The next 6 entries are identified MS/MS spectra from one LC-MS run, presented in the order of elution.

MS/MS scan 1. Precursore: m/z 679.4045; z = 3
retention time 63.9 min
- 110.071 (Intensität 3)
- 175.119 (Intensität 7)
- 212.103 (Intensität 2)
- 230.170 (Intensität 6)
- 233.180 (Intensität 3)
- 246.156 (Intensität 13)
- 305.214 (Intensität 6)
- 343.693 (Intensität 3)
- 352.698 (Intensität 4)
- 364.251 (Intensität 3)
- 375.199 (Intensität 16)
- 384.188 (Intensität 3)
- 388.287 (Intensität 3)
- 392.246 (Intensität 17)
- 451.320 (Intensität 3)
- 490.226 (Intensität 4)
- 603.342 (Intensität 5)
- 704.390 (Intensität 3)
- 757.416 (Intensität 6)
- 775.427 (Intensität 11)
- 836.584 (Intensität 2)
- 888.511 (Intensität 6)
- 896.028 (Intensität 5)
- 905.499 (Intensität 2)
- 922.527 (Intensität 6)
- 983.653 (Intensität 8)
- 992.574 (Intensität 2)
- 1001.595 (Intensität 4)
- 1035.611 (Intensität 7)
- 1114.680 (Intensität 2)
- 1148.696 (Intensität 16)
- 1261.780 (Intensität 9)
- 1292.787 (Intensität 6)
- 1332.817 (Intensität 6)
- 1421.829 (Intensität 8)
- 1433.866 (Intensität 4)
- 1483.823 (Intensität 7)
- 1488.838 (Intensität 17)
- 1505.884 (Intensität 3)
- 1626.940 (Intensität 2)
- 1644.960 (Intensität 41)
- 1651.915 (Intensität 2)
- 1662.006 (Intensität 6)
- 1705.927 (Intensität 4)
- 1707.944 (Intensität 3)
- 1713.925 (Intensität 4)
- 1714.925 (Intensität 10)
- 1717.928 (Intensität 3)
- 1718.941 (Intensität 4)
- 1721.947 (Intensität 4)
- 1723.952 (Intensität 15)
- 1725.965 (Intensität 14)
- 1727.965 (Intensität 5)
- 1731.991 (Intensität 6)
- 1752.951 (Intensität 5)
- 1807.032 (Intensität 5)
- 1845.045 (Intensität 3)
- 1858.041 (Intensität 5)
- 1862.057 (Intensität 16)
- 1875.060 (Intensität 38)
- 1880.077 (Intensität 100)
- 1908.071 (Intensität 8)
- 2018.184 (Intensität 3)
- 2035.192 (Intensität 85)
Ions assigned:
ion	m/z
y1	175.119
y2	246.156
y3	375.199
y4	490.226
y5	922.527
y6	1035.611
y7	1148.696
y8	1261.780
y9	1332.817
y10	1433.866
y12	1644.960
b1	392.246
b3	603.342
b4	704.390
b5	775.427
b6	888.511
b7	1001.595
b8	1114.680
b10	1662.006
b11++	896.028
y5-NH3	905.499
y12-H2O	1626.940
b5-H2O	757.416
a1	364.251
internal PNTA	384.188
whole tag	305.214
Top candidate: (tmtpro)-SPNTAILIK(tmtpro)DEAR
Certainty: almost certain, 99%
Share of listed intensity explained: 33% | Bond coverage: 11 of 12 | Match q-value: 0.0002

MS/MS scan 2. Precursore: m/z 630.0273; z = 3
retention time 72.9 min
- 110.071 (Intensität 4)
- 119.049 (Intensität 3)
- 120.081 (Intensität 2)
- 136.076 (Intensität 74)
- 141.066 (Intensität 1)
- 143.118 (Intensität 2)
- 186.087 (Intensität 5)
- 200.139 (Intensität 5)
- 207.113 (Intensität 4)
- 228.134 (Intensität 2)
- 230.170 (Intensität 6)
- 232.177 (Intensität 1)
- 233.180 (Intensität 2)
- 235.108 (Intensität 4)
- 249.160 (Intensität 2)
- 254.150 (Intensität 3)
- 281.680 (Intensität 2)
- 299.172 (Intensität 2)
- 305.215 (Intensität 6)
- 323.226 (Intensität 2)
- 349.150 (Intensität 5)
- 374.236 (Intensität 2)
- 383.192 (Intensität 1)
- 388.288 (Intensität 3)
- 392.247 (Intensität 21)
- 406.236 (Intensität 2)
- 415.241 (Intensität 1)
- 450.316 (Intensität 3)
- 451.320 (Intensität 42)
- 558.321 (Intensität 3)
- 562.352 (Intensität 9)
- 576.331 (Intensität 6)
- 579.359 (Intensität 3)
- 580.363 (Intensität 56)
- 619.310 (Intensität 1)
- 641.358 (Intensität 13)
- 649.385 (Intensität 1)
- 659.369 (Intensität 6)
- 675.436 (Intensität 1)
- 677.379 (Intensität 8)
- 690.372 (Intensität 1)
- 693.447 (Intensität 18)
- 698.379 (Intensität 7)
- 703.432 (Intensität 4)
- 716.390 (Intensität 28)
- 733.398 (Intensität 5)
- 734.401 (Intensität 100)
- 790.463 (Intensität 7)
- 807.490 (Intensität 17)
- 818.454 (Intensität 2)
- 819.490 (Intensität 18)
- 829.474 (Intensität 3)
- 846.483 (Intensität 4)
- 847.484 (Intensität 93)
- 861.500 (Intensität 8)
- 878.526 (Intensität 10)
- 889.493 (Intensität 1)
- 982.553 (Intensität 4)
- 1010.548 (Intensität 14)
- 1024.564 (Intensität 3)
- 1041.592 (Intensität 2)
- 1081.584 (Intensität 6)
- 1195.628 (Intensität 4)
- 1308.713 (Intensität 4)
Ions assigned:
ion	m/z
y1	451.320
y2	580.363
y3	693.447
y4	807.490
y5	878.526
y6	1041.592
b1	392.247
b3	576.331
b4	677.379
b5	734.401
b6	847.484
b7	1010.548
b8	1081.584
b9	1195.628
b10	1308.713
y2-H2O	562.352
y2-H2O++	281.680
y3-H2O	675.436
y4-NH3	790.463
y5-NH3	861.500
y6-NH3	1024.564
b3-H2O	558.321
b4-H2O	659.369
b5-H2O	716.390
b6-H2O	829.474
a4	649.385
a6	819.490
a7	982.553
internal AN	186.087
internal NL-CO	200.139
internal YA-CO	207.113
internal NL	228.134
internal YA	235.108
internal ANL	299.172
internal YAN	349.150
internal PSTGLY	619.310
imm. Y	136.076
whole tag	305.215
Top candidate: (tmtpro)-SPSTGLYANLEK(tmtpro)
Certainty: almost certain, 99%
Share of listed intensity explained: 89% | Bond coverage: 10 of 11 | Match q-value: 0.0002

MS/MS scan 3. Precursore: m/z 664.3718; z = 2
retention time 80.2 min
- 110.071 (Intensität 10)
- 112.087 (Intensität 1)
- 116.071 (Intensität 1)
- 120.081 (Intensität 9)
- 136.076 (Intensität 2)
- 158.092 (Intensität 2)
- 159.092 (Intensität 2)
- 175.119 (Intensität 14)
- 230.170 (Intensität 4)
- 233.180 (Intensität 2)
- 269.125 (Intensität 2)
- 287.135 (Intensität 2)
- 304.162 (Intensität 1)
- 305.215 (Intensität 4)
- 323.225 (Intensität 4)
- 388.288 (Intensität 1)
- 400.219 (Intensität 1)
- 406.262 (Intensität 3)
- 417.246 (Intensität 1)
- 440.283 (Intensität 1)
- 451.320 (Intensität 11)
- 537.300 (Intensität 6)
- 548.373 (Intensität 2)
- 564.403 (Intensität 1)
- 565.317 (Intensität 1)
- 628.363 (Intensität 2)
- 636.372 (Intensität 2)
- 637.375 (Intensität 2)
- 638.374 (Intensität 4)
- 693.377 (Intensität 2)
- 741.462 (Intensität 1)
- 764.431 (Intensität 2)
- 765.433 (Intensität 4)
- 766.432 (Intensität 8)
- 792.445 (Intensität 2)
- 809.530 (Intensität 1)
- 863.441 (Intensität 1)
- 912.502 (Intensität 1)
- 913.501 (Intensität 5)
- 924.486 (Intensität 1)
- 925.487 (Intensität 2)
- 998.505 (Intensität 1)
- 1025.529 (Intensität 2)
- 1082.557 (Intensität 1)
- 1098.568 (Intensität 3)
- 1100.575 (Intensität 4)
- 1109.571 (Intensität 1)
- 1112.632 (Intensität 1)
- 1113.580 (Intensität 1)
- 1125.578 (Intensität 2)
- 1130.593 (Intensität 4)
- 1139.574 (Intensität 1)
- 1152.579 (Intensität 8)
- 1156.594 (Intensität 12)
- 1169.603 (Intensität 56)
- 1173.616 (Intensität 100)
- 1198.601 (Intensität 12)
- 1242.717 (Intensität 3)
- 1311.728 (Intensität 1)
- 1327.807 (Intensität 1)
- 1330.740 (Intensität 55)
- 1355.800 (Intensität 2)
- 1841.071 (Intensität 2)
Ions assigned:
ion	m/z
y1	175.119
y2	304.162
y3	417.246
b1	406.262
b2	537.300
b3	636.372
b4	764.431
y1-NH3	158.092
y2-NH3	287.135
y3-NH3	400.219
imm. R-NH3	112.087
imm. F	120.081
whole tag	305.215
Top candidate: (tmtpro)-TMVQFLER
Certainty: highly likely, 90%
Share of listed intensity explained: 12% | Bond coverage: 7 of 7 | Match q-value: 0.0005

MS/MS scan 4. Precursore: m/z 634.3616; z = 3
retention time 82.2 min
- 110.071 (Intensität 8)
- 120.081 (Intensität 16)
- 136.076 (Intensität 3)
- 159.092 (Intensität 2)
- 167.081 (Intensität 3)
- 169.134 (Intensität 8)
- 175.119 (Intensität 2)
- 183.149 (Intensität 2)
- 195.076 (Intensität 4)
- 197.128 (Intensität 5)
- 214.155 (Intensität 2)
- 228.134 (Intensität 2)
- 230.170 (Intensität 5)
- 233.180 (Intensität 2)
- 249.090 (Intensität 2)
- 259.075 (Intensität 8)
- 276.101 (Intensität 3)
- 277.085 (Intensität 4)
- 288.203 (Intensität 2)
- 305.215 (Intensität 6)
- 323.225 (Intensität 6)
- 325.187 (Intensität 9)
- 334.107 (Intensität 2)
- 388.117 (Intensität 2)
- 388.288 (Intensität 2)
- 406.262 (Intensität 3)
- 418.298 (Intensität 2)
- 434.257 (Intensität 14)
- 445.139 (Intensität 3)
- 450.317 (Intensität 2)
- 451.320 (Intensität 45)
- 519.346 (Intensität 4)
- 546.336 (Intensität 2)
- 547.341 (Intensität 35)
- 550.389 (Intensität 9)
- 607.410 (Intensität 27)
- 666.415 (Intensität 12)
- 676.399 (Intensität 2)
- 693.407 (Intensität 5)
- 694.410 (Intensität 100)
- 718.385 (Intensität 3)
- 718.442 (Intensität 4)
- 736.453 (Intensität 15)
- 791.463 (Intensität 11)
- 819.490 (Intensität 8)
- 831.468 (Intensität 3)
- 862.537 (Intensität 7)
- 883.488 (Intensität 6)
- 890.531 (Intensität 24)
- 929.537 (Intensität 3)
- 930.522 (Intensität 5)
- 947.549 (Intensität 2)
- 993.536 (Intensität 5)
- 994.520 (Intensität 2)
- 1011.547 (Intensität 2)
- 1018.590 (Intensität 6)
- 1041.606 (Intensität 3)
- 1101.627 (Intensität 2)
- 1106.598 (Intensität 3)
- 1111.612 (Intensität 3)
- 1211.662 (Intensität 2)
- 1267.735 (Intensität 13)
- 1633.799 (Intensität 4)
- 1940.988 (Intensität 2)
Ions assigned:
ion	m/z
y1	451.320
y2	550.389
y3	607.410
y4	736.453
y5	883.488
y6	1011.547
b1	434.257
b2	547.341
b3	694.410
b4	791.463
b5	890.531
b6	1018.590
y4-H2O	718.442
y5-CH4SO	819.490
y6-CH4SO	947.549
y6-H2O	993.536
y6-NH3	994.520
b3-H2O	676.399
b7-CH4SO	1101.627
a1	406.262
a2	519.346
a3	666.415
a5	862.537
internal PV-CO	169.134
internal PV	197.128
internal VQ	228.134
internal M(ox)E-CO	249.090
internal M(ox)E-H2O	259.075
internal QM(ox)	276.101
internal M(ox)E	277.085
internal PVQ	325.187
internal M(ox)EG	334.107
imm. F	120.081
whole tag	305.215
Top candidate: (tmtpro)-ELFPVQM(ox)EGVK(tmtpro)
Certainty: almost certain, 99%
Share of listed intensity explained: 80% | Bond coverage: 10 of 10 | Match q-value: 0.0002

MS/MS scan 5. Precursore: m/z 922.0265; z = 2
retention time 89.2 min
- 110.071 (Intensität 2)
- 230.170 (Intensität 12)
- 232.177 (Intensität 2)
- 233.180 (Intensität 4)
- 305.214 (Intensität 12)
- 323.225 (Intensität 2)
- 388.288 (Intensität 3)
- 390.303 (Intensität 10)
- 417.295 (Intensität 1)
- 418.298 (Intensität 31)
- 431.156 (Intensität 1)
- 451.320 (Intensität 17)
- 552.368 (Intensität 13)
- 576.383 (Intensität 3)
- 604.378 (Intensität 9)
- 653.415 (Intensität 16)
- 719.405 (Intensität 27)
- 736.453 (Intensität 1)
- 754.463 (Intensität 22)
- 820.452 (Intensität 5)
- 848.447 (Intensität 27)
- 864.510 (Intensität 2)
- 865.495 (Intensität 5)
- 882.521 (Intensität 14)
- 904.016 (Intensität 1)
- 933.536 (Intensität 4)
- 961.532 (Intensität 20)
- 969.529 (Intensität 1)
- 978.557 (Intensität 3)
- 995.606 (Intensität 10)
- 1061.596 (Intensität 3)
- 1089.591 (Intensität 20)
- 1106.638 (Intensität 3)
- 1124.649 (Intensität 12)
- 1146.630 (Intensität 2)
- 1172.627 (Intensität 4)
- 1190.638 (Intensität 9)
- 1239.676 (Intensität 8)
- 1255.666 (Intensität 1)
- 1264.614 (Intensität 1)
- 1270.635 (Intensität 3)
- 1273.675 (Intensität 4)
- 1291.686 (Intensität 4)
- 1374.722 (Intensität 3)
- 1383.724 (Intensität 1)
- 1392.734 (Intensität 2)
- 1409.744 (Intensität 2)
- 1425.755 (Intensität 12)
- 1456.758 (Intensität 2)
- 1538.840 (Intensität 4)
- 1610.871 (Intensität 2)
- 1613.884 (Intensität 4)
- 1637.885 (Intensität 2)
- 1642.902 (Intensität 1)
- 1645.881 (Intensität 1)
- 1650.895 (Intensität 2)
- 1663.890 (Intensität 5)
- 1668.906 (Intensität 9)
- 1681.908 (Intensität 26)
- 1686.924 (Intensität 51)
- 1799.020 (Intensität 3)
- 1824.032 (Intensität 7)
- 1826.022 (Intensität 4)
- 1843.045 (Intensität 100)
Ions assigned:
ion	m/z
y1	451.320
y2	552.368
y3	653.415
y4	754.463
y5	882.521
y6	995.606
y7	1124.649
y8	1239.676
y9	1425.755
b1	418.298
b2	604.378
b3	719.405
b4	848.447
b5	961.532
b6	1089.591
b7	1190.638
b8	1291.686
b9	1392.734
y4-H2O	736.453
y5-H2O	864.510
y5-NH3	865.495
y7-H2O	1106.638
b7-H2O	1172.627
b8-H2O	1273.675
b9-H2O	1374.722
a1	390.303
a2	576.383
a4	820.452
a5	933.536
a6	1061.596
prec	1843.045
internal WDE	431.156
whole tag	305.214
Top candidate: (tmtpro)-LWDELQTTTK(tmtpro)
Certainty: almost certain, 99%
Share of listed intensity explained: 73% | Bond coverage: 9 of 9 | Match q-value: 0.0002

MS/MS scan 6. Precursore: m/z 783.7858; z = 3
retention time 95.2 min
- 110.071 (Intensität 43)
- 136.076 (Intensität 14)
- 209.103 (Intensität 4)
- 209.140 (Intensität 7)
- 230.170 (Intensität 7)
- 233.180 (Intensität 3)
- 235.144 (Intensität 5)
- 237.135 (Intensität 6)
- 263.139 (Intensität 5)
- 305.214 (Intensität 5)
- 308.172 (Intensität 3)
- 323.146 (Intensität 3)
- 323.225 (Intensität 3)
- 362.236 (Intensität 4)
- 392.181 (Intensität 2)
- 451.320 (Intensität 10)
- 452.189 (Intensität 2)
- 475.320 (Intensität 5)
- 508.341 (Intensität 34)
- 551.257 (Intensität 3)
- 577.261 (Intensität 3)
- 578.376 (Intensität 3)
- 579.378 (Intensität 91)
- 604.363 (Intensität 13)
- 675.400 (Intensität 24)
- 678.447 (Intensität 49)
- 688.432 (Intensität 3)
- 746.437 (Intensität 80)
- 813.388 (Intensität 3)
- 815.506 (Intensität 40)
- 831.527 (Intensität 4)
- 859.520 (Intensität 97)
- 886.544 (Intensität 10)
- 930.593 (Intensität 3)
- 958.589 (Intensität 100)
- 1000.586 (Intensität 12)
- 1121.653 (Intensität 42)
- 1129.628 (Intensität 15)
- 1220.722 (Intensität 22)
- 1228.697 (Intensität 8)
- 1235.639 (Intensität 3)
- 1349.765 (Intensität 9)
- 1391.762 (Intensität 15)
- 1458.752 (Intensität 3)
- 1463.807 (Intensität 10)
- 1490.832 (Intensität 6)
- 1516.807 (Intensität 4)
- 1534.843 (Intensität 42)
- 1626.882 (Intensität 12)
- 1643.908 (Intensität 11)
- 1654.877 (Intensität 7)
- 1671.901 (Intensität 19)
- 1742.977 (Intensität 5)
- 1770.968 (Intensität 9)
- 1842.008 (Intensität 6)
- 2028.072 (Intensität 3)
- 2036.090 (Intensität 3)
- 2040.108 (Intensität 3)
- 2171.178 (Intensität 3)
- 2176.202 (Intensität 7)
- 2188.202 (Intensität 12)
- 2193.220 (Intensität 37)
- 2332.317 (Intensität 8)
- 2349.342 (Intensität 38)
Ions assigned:
ion	m/z
y1	451.320
y2	508.341
y3	579.378
y4	678.447
y5	815.506
y6	886.544
y7	1000.586
y8	1129.628
y9	1228.697
y10	1391.762
y11	1490.832
b1	362.236
b2	475.320
b3	604.363
b4	675.400
b5	746.437
b6	859.520
b7	958.589
b8	1121.653
b9	1220.722
b10	1349.765
b11	1463.807
b12	1534.843
b13	1671.901
b14	1770.968
b15	1842.008
b13-NH3	1654.877
a6	831.527
a7	930.593
a13	1643.908
a14	1742.977
prec	2349.342
internal AH	209.103
internal HV-CO	209.140
internal VY-CO	235.144
internal HV	237.135
internal VY	263.139
internal AHV	308.172
internal NAH	323.146
internal YVE	392.181
internal ENAH	452.189
imm. H	110.071
imm. Y	136.076
whole tag	305.214
Top candidate: (tmtpro)-GLEAALVYVENAHVAGK(tmtpro)
Certainty: almost certain, 99%
Share of listed intensity explained: 88% | Bond coverage: 16 of 16 | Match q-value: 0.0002

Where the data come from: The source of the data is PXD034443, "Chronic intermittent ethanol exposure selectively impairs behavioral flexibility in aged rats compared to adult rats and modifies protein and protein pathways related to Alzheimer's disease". Species of origin: Rattus norvegicus. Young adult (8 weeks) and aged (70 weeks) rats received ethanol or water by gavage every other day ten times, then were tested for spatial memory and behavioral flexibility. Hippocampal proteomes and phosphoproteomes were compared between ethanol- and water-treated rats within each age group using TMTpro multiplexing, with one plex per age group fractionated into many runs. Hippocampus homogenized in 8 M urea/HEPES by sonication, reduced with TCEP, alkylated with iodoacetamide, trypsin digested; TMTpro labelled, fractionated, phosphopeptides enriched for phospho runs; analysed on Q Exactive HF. Experimental condition: material: hippocampus; time: young adult (8 weeks old at start); tmt mix: ethanol gavage and water gavage rats; fraction: 7. Proteolytic enzyme: trypsin. The instrument in this experiment was Q Exactive HF.